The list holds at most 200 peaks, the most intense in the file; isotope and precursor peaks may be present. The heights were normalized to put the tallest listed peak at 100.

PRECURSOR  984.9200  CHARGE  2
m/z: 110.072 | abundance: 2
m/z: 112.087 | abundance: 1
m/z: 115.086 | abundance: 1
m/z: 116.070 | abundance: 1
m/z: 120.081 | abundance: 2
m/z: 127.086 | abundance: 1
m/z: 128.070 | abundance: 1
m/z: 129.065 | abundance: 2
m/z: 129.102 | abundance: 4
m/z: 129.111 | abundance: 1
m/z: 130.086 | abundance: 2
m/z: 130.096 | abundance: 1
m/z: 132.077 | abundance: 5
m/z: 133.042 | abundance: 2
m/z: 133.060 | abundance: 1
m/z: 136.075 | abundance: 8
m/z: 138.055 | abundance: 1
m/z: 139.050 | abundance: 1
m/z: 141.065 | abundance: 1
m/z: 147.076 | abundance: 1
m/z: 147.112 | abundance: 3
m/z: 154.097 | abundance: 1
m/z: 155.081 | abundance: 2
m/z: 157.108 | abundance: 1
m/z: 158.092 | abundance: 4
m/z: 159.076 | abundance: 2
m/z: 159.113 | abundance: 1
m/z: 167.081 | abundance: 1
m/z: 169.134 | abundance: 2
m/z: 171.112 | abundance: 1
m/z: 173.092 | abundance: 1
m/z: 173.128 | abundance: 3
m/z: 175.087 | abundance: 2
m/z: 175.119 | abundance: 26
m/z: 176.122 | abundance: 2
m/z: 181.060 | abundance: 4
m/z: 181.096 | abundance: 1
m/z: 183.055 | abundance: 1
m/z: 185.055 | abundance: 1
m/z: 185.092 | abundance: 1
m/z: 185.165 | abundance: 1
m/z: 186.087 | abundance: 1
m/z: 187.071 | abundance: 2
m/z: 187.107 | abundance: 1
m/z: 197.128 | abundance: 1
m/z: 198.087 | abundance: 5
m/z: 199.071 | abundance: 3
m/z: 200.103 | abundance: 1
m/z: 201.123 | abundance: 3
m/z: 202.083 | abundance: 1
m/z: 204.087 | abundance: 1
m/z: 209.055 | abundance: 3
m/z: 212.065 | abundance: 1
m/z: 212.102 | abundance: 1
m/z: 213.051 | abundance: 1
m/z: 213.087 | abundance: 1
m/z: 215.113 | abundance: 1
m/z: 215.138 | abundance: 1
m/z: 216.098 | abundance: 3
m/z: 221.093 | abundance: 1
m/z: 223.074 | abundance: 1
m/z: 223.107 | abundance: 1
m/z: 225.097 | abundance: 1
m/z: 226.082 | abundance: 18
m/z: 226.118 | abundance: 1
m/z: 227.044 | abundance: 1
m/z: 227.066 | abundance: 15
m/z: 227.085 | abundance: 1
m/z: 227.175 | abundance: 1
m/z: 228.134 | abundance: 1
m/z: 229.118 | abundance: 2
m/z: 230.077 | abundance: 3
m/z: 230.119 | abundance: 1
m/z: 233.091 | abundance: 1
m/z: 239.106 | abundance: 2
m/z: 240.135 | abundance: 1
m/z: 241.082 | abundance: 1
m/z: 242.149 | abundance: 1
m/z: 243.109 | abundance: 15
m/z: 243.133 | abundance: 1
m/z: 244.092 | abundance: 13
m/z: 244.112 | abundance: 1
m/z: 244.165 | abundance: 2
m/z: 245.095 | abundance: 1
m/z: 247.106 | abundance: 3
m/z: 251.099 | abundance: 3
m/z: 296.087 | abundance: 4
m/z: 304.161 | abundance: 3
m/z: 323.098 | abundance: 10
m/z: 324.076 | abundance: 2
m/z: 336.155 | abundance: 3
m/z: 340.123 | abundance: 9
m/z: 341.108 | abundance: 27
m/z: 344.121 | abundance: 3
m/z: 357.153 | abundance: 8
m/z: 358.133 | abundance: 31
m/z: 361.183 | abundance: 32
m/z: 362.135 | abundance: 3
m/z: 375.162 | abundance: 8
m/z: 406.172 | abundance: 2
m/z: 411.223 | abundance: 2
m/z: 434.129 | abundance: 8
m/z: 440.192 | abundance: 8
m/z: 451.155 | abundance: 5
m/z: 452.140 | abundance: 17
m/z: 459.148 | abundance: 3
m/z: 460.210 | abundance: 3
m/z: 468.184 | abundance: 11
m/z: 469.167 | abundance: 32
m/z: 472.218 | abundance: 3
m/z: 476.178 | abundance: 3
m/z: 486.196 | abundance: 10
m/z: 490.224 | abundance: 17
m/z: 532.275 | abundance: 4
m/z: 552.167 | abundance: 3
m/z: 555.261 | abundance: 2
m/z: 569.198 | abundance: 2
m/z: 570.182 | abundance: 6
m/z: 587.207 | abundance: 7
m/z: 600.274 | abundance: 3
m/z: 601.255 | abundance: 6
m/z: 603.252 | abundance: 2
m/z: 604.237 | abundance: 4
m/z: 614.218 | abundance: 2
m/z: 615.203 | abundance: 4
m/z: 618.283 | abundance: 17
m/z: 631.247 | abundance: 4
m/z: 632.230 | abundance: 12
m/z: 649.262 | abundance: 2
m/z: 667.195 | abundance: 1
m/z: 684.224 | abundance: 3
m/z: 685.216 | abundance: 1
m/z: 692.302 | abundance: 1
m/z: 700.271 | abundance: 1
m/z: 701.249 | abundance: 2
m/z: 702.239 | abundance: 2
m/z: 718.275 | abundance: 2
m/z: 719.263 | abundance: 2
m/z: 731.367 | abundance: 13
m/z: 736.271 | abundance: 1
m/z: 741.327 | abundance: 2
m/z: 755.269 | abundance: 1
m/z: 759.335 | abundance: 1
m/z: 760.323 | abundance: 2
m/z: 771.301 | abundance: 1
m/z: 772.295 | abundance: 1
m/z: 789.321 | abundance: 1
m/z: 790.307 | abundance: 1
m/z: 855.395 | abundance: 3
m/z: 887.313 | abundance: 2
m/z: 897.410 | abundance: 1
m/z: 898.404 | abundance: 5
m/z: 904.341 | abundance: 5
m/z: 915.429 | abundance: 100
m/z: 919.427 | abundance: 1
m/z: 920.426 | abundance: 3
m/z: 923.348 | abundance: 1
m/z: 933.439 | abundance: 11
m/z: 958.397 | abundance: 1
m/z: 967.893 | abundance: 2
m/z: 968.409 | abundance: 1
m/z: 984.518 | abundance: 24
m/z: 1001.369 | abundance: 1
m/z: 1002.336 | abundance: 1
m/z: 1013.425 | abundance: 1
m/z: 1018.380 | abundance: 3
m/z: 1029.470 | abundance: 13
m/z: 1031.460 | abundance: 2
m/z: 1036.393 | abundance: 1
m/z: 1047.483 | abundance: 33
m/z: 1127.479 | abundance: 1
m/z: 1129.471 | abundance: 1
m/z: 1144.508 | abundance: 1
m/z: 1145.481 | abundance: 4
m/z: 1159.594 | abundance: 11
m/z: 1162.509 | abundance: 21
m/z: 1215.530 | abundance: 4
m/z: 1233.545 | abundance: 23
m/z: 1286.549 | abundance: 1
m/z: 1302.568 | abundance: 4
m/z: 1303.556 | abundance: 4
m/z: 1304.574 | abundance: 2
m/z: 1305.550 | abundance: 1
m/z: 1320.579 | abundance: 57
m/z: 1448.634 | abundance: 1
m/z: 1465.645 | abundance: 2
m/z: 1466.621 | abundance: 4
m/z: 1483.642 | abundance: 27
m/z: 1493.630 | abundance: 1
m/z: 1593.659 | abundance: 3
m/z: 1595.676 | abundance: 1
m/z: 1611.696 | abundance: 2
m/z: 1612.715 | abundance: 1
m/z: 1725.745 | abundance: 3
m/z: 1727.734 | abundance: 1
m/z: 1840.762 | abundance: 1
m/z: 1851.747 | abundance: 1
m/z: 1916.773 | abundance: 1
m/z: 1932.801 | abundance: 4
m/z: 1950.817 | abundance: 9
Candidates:
1. QDNQYSADNW(ox)LQEGER | probable
Mods: oxidation on W10; Formula: C81H117N25O33; Calculated monoisotopic mass: 1967.8246 Da; Precursor mass error: +0.4 ppm; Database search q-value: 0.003; Precursor neutral mass: 1967.825 Da
Matched peaks: 112.087 is immonium R-NH3; 136.075 is immonium Y; 141.065 is SA-H2O internal; 157.108 is y1-H2O; 158.092 is y1-NH3; 159.076 is SA internal; 175.119 is y1; 176.122 is y1 13C; 187.071 is AD internal; 202.083 is DN-CO internal; 215.113 is NQ-CO internal; 216.098 is a2; 226.082 is b2-H2O; 227.066 is b2-NH3; 230.077 is DN internal; 242.149 is LQ internal; 243.109 is NQ internal; 244.092 is b2; 244.112 is NQ internal 13C; 245.095 is b2 13C; 304.161 is y2; 340.123 is b3-H2O; 341.108 is b3-NH3; 358.133 is b3; 361.183 is y3; 406.172 is NQY internal; 468.184 is b4-H2O; 469.167 is b4-NH3; 472.218 is y4-H2O; 486.196 is b4; 490.224 is y4; 600.274 is y5-H2O; 601.255 is y5-NH3; 618.283 is y5; 631.247 is b5-H2O; 632.230 is b5-NH3; 649.262 is b5; 718.275 is b6-H2O; 719.263 is b6-NH3; 731.367 is y6; 789.321 is b7-H2O; 904.341 is b8-H2O; 915.429 is y7-H2O; 933.439 is y7; 1018.380 is b9-H2O; 1029.470 is y8-H2O; 1036.393 is b9; 1047.483 is y8; 1144.508 is y9-H2O; 1145.481 is y9-NH3; 1162.509 is y9; 1215.530 is y10-H2O; 1233.545 is y10; 1302.568 is y11-H2O; 1303.556 is y11-NH3; 1320.579 is y11; 1466.621 is y12-NH3; 1483.642 is y12; 1611.696 is y13; 1725.745 is y14; 1840.762 is y15

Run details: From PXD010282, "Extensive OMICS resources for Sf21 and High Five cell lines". Organisms in this study: Spodoptera frugiperda and Trichoplusia ni. The sample: strain: Sf21; material: cells; extract: tryptic peptides, high pH reversed-phase prefractionated; method: MaxQuant Andromeda peak list, HCD FTMS. The protease here was trypsin. Processing: isotope clusters collapsed and converted to charge 1; other peaks left as measured.